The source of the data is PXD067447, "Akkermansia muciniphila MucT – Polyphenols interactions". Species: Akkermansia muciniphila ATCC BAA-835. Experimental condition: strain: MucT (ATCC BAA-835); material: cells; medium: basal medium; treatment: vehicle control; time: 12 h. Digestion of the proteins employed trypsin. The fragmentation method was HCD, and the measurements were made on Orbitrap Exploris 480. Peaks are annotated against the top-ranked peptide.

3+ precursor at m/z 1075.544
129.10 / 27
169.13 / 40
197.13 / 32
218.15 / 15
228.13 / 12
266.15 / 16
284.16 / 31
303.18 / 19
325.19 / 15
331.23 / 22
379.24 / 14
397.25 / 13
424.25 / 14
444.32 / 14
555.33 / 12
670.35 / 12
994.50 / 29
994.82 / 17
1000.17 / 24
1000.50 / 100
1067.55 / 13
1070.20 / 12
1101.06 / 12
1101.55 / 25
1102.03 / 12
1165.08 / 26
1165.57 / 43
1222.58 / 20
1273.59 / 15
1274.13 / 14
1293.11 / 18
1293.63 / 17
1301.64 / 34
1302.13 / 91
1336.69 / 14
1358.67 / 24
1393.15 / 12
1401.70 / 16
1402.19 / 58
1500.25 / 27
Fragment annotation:
* 129.10 = y1-H2O
* 218.15 = y2
* 228.13 = b3
* 325.19 = b4
* 331.23 = y3
* 424.25 = b5
* 444.32 = y4
Call: AGVPVSLGTDGACSNNSLDMFETMKLAAILAK
Certainty: about even
Runners-up: none found
Observed mass: 3223.610 Da